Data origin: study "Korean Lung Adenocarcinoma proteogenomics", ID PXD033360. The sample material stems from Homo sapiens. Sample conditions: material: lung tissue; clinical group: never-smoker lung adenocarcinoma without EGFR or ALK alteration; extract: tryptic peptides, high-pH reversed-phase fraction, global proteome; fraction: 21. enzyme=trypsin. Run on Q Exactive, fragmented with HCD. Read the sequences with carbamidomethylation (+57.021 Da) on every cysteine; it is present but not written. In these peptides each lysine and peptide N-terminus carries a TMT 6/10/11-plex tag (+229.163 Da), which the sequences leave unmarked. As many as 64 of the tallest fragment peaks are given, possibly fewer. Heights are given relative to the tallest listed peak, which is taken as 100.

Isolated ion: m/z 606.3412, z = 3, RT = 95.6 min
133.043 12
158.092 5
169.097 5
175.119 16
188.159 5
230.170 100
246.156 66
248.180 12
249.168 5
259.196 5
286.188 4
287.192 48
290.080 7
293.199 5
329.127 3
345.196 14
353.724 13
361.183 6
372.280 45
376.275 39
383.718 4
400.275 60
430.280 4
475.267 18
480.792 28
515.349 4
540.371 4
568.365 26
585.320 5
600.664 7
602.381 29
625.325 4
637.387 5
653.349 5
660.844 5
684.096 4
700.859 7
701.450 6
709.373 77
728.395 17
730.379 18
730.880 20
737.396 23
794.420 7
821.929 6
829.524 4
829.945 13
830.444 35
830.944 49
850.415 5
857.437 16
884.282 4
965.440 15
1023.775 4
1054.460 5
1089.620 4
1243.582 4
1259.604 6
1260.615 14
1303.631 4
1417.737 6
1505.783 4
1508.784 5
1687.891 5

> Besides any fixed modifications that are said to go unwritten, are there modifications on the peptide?
No, nothing to report.

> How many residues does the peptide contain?
Its length is 12 residues.

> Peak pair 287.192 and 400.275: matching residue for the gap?
With a residue mass of 113.084, leucine or isoleucine (L/I) matches the gap of 113.083.

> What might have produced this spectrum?
GIPACEQNVSRK
Match confidence: firm, 99%

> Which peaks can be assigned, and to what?
| m/z | ion |
|---|---|
| 230.17 | intact tag |
| 709.37 | y(10) 2+ |
| 400.28 | b(2) |
| 287.19 | b(1) |
| 372.28 | a(2) |
| 376.28 | y(1) |
| 602.38 | y(3)-NH3 |
| 480.79 | y(6) 2+ |
| 568.37 | b(4) |
| 728.40 | b(5) |
| 857.44 | b(6) |
| 133.04 | imm C(cam) |
| 700.86 | y(10)-NH3 2+ |
| 600.66 | precursor-NH3 3+ |
| 290.08 | int. CE |
| 701.45 | y(4)-NH3 |
| 1417.74 | y(10) |
| 169.10 | int. PA |
| 259.20 | a(1) |
| 660.84 | y(9) 2+ |
| 1089.62 | y(7) |
| 625.33 | y(8) 2+ |
| 515.35 | y(2)-NH3 |
| 540.37 | a(4) |
| 329.13 | int. PAC |

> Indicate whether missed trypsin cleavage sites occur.
1 skipped, after R11.

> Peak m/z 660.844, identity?
The annotation at m/z 660.844 is y(9) 2+, which stands for the last 9 residues (ACEQNVSRK), charge 2+.

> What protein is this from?
A-kinase anchor protein 17A (AKAP17A, Q02040), residues 559 to 570.

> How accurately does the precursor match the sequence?
Using the theoretical m/z of 606.3416, one obtains an error of -0.7 ppm.